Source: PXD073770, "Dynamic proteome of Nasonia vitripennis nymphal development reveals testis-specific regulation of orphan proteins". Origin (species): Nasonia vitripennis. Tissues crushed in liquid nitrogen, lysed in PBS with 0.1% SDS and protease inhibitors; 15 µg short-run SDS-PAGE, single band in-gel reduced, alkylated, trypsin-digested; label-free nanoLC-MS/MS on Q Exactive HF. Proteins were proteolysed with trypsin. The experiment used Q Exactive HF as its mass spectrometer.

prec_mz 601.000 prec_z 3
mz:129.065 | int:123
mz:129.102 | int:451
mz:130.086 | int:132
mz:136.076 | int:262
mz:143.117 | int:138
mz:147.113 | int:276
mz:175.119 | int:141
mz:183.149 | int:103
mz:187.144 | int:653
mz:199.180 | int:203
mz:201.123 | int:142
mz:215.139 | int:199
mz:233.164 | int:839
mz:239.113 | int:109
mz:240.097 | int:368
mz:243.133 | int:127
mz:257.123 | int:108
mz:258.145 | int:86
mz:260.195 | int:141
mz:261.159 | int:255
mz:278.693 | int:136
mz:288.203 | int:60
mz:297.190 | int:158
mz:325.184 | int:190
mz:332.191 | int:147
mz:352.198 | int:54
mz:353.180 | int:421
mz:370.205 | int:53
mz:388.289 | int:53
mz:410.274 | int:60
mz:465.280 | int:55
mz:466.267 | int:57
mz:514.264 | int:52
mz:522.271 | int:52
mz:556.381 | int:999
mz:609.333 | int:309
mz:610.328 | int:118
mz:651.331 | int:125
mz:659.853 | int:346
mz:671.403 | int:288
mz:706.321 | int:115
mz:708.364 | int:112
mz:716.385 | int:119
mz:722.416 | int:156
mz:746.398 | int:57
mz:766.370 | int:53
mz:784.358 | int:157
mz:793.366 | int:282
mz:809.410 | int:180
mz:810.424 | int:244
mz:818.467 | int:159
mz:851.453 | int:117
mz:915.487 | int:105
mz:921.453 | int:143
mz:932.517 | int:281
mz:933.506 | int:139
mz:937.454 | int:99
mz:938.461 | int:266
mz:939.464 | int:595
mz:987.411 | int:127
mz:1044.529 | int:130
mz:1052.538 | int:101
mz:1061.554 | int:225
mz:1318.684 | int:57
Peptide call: QQLISGIENFDPAKLK
Certainty: 99%
Modified residues: none; Molecular formula: C81H133N21O25; Matched intensity: 53%; From protein: Thymosin beta (100113623, A0A7M7G5R1); Protein's organism: Nasonia vitripennis; Neutral mass: 1799.978 Da
Fragment annotation: 147.113 y1, 260.195 y2, 388.289 y3, 556.381 y5, 278.693 y5²⁺, 671.403 y6, 818.467 y7, 932.517 y8, 1061.554 y9, 1318.684 y12, 659.853 y12²⁺, 716.385 y13²⁺, 257.123 b2, 370.205 b3, 129.102 y1-H2O, 130.086 y1-NH3, 915.487 y8-NH3, 1044.529 y9-NH3, 522.271 y9-H2O²⁺, 651.331 y12-NH3²⁺, 239.113 b2-H2O, 240.097 b2-NH3, 352.198 b3-H2O, 353.180 b3-NH3, 465.280 b4-H2O, 466.267 b4-NH3, 609.333 b6-H2O, 722.416 b7-H2O, 851.453 b8-H2O, 201.123 internal-IS, 215.139 internal-IE-CO, 243.133 internal-IE, 258.145 internal-ISG, 297.190 internal-PAK, 410.274 internal-PAKL